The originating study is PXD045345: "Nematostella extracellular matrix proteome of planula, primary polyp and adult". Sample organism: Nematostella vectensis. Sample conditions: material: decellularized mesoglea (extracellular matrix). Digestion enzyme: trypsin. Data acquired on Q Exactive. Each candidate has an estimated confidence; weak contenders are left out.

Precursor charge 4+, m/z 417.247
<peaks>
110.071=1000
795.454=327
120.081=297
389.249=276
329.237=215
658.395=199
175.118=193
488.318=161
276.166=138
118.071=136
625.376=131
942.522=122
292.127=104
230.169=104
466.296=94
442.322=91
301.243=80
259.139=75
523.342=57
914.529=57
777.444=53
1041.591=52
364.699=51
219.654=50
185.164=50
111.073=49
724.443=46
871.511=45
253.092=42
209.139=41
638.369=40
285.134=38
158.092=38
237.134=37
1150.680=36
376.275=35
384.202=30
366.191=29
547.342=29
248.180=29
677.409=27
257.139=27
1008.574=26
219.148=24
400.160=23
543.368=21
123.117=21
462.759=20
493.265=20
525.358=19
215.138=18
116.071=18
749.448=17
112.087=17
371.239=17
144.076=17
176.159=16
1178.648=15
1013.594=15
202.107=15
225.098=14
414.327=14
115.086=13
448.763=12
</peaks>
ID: (tmt)-VLTDHFVHVITR
Match probability: 99%
Calculated mass: 1664.9565 Da
Bond coverage: 11 of 11
Protein match: phosphatidylinositol 3-kinase (NEMVEDRAFT_v1g242402, A7S2J3)
Termini: one end was not made by the enzyme
Order not fixed by the main ion series: none
Fragment matches: 175.118 (y1), 276.166 (y2), 389.249 (y3), 488.318 (y4), 625.376 (y5), 724.443 (y6), 871.511 (y7), 1008.574 (y8), 329.237 (b1), 442.322 (b2), 543.368 (b3), 658.395 (b4), 795.454 (b5), 942.522 (b6), 1041.591 (b7), 1178.648 (b8), 158.092 (y1-NH3), 259.139 (y2-NH3), 371.239 (y3-H2O), 525.358 (b3-H2O), 777.444 (b5-H2O), 462.759 (b6-H2O++), 301.243 (a1), 414.327 (a2), 914.529 (a6), 1013.594 (a7), 209.139 (int. VH-CO), 215.138 (int. LT), 225.098 (int. DH-CO), 237.134 (int. VH), 253.092 (int. DH), 257.139 (int. HF-CO), 285.134 (int. HF), 384.202 (int. HFV), 400.160 (int. DHF), 110.071 (imm H), 112.087 (imm R-NH3), 120.081 (imm F), 230.169 (tag ion), 111.073 (imm H isotope)